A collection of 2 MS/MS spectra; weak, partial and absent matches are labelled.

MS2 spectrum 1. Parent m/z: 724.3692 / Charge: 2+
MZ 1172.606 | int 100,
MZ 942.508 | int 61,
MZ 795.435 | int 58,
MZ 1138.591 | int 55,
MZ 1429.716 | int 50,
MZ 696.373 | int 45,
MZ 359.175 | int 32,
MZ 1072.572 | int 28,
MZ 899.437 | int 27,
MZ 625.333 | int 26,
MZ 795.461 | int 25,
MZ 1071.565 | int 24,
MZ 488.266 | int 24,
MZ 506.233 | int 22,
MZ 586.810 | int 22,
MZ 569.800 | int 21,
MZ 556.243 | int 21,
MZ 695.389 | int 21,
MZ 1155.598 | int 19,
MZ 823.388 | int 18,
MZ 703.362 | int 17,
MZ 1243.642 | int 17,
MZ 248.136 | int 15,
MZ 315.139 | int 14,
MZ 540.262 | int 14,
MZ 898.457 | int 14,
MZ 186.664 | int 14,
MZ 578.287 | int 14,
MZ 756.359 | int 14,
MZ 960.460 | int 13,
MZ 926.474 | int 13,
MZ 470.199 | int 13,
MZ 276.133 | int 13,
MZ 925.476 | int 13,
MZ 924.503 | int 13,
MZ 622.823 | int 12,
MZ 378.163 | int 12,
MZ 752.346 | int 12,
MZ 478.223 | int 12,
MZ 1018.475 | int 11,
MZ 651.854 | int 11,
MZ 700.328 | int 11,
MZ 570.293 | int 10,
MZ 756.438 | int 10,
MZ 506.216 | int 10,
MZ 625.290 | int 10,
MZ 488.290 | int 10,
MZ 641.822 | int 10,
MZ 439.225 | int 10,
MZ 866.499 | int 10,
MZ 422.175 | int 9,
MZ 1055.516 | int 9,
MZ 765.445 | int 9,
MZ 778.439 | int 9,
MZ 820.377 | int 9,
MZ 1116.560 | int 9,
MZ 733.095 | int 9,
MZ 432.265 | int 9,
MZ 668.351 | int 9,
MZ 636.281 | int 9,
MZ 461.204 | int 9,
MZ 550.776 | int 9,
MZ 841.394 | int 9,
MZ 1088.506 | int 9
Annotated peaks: 488.290 is y5+, 625.333 is y6+, 696.373 is y7+, 795.435 is y8+, 942.508 is y9+, 1071.565 is y10+, 1172.606 is y11+, 586.810 is y11++, 1243.642 is y12+, 276.133 is b2+, 506.233 is b4+, 823.388 is b7+, 960.460 is b8+, 925.476 is y9-NH3+, 1155.598 is y11-NH3+, 359.175 is b3-H2O+, 578.287 is b11-H2O++, 248.136 is a2+, 378.163 is internal TEF, 926.474 is y9-NH3+ iso1, 1072.572 is y10+ iso1
Peptide candidates:
- [Carbamidomethyl]-FATEFVAHGGVQK (prob. 75%)
- anything else (prob. 25%)

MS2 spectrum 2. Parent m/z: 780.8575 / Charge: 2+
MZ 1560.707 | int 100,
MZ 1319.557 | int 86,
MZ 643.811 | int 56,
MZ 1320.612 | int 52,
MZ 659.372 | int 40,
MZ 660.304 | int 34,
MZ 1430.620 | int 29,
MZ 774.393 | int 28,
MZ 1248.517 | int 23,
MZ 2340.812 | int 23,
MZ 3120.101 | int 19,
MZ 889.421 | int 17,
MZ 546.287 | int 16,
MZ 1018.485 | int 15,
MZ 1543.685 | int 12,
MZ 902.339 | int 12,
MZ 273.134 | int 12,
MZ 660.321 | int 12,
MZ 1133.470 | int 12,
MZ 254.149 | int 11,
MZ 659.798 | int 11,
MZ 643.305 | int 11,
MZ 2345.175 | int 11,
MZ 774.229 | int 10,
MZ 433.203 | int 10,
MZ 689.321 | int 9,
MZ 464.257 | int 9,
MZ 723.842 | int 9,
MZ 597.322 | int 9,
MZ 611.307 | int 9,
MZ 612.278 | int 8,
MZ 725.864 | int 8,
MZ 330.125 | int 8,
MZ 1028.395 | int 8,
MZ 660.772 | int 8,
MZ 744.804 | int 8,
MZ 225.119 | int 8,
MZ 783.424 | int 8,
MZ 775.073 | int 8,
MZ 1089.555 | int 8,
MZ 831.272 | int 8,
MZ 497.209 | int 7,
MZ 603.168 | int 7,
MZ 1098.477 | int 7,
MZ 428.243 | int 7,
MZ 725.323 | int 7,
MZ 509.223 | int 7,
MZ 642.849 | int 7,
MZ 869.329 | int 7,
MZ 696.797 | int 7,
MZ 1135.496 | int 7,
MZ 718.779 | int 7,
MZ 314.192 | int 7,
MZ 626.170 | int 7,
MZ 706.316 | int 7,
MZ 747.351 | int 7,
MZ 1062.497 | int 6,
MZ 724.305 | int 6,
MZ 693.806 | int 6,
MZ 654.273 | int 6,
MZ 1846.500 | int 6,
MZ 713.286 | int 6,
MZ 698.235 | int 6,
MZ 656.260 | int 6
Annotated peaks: 433.203 is y3+, 546.287 is y4+, 659.372 is y5+, 774.393 is y6+, 889.421 is y7+, 1018.485 is y8+, 1248.517 is y10+, 1319.557 is y11+, 724.305 is y12++, 902.339 is b8+, 225.119 is b2-NH3+, 654.273 is b6-H2O+, 1560.707 is p+
Peptide candidates:
- LQADDEDDLLEER (prob. 99%)
Elemental formula: C63H101N17O29; Mass error: +3.4 ppm; Matched intensity: 39%; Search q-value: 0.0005; Protein match: DDB1- and CUL4-associated factor 1 (Dcaf1, Q80TR8); Location: 1312-1324; Termini: one end was not made by the enzyme

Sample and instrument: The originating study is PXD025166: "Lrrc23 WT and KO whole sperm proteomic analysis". Source species: Mus musculus. The proteins were cleaved with trypsin. The instrument in this experiment was timsTOF Pro.